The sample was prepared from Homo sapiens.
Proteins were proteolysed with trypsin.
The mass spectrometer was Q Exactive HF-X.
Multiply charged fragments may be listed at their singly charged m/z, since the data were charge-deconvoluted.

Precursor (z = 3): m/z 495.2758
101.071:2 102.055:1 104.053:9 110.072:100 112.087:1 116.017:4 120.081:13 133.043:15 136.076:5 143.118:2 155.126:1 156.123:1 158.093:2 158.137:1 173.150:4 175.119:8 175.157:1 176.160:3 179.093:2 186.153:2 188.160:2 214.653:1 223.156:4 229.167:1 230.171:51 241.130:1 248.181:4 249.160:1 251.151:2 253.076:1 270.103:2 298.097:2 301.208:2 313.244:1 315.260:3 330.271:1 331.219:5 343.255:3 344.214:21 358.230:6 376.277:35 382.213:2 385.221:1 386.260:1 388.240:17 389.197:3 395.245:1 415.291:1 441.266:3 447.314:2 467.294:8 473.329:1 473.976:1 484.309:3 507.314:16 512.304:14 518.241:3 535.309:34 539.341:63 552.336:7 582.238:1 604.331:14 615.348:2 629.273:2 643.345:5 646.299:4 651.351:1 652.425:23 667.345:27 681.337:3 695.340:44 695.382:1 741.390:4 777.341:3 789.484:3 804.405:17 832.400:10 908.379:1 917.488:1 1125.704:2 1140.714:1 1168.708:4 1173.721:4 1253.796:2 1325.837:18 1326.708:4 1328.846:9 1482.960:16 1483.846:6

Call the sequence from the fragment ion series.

From precursor m/z 495.2758 and charge 3+, the neutral mass comes to 1482.806 Da.

y-ion ladder, read starting at the C-terminus, from H2O plus a proton (19.018):
y1 376.277: +357.259 = K(+229.16)
y2 539.341: +163.064 = Y
y3 652.425: +113.084 = L/I
y4 789.484: +137.059 = H
Difference between MH+ and the last y ion: 694.33 = residues not identified by this step

b ions in order from the N-terminus, measured from a proton (1.007):
b1 331.219: +330.212 = T with the terminal +229.16
b2 388.240: +57.021 = G
b3 535.309: +147.069 = F
b4 695.340: +160.031 = C(+57.02)
b5 832.400: +137.060 = H
The last b ion falls 633.40 short of MH+ minus water, which corresponds to residues not identified by this step

The matched peptide reads [+229.1629]-TGFC[+57.0215]HLYK[+229.1629] and has a calculated mass of 1482.806 Da. The mass differences alone cannot distinguish L from I.

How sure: firm, 99%
Assignments:
110.072 H immonium
120.081 F immonium
133.043 C(cam) immonium
136.076 Y immonium
223.156 internal HL-CO
230.171 whole tag
251.151 internal HL
270.103 internal C[+57.0215]H-CO
298.097 internal C[+57.0215]H
331.219 b1
376.277 y1
388.240 b2
395.245 y4 2+
507.314 a3
535.309 b3
539.341 y2
652.425 y3
667.345 a4
695.340 b4
789.484 y4
804.405 a5
832.400 b5